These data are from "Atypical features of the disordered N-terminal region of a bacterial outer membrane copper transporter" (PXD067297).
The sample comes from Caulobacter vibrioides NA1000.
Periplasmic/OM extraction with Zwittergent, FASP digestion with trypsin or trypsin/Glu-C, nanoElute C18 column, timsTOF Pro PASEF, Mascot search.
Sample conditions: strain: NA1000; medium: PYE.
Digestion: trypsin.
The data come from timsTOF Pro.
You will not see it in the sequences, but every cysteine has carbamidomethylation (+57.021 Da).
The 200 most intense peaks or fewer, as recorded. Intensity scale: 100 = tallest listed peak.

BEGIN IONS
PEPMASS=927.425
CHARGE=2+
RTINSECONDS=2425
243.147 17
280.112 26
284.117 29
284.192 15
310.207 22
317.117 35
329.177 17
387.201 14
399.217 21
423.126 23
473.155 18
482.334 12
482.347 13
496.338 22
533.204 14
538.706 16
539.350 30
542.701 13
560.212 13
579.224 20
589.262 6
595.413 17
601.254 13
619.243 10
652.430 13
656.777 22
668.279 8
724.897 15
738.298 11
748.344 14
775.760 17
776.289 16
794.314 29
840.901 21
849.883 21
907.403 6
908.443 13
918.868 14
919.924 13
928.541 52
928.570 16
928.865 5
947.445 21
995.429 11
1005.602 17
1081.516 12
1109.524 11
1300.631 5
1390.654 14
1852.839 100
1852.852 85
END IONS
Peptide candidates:
  GVCFDTGGISIKPADGME (80%)
  another sequence or form (20%)
Observed mass: 1852.835 Da
Identified fragments: [(579.224, "b5"), (619.243, "y6"), (794.314, "b8"), (907.403, "b9"), (947.445, "y9"), (1390.654, "y14")]